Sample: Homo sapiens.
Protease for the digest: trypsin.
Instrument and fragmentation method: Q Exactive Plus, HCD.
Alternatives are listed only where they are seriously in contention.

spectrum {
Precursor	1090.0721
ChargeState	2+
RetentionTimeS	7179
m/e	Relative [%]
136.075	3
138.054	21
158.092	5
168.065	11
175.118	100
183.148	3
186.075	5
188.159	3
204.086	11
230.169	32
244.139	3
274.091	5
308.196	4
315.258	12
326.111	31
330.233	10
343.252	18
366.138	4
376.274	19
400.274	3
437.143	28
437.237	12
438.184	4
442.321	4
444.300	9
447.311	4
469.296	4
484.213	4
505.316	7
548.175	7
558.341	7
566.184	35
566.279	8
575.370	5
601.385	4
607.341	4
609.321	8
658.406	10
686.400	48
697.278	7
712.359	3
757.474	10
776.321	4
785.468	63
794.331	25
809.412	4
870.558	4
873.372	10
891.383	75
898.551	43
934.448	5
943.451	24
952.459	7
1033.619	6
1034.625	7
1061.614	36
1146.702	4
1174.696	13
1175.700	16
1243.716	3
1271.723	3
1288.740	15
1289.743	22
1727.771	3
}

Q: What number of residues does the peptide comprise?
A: 16 residues.

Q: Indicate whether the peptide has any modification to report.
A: Yes. The peptide carries the following: a TMT 6/10/11-plex tag on the N-terminus and trioxidation on C15.

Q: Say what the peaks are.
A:
m/z 136.08: imm Y
m/z 158.09: y1-NH3
m/z 175.12: y1
m/z 230.17: whole tag
m/z 308.20: int(PPI)
m/z 315.26: a1
m/z 326.11: y2
m/z 343.25: b1
m/z 437.14: y3-H2O
m/z 437.24: int(PPIE)
m/z 444.30: b2
m/z 558.34: b3
m/z 566.18: y4-H2O
m/z 566.28: int(PPIEE)
m/z 658.41: a4
m/z 686.40: b4
m/z 697.28: y5
m/z 757.47: a5
m/z 776.32: y6-H2O
m/z 785.47: b5
m/z 794.33: y6
m/z 870.56: a6
m/z 873.37: y7-H2O
m/z 891.38: y7
m/z 898.55: b6
m/z 1033.62: a7
m/z 1061.61: b7
m/z 1146.70: a8
m/z 1174.70: b8
m/z 1175.70: b8 iso1
m/z 1271.72: b9-NH3
m/z 1288.74: b9
m/z 1289.74: b9 iso1

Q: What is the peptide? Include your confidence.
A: [+229.1629]-ITNQVIYLNPPIEEC[+47.9847]R (prob. 90%)

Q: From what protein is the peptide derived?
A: Cytoplasmic dynein 1 heavy chain 1 (DYNC1H1, Q14204), residues 964 to 979.

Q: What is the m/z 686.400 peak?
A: m/z 686.400 corresponds to b4, i.e. the first 4 residues (ITNQ), charge 1+.

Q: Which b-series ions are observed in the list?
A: b1, b2, b3, b4, b5, b6, b7, b8 and b9.